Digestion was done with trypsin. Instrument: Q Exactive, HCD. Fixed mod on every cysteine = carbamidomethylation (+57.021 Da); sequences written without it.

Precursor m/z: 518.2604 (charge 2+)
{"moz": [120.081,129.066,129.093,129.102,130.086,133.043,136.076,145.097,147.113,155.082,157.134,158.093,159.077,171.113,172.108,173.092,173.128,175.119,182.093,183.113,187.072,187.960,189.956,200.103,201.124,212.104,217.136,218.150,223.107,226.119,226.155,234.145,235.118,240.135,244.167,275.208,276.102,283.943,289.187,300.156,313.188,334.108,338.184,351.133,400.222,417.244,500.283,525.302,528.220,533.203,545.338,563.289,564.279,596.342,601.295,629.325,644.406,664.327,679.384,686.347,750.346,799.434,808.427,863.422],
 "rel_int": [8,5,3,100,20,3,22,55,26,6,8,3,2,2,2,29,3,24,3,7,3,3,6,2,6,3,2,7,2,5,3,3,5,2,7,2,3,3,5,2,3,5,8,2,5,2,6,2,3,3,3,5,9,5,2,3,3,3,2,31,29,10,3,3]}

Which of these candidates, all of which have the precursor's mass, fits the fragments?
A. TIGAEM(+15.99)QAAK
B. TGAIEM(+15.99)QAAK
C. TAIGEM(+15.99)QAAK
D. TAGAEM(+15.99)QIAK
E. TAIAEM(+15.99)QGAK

Option C: TAIGEM(+15.99)QAAK. Matched b and y ions: 5 for A, 6 for B, 8 for C, 4 for D and 5 for E.

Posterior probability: 99%
Peak labels: 129.102 (y1-H2O) | 145.097 (a2) | 686.347 (y7-CH4SO) | 173.092 (b2) | 750.346 (y7) | 147.113 (y1) | 130.086 (y1-NH3) | 799.434 (y8-CH4SO) | 564.279 (y5) | 218.150 (y2) | 500.283 (y5-CH4SO) | 201.124 (y2-NH3) | 155.082 (b2-H2O) | 334.108 (int GEM(+15.99)) | 289.187 (y3) | 400.222 (y4-NH3) | 863.422 (y8) | 629.325 (y6-CH4SO) | 417.244 (y4) | 300.156 (int IGE)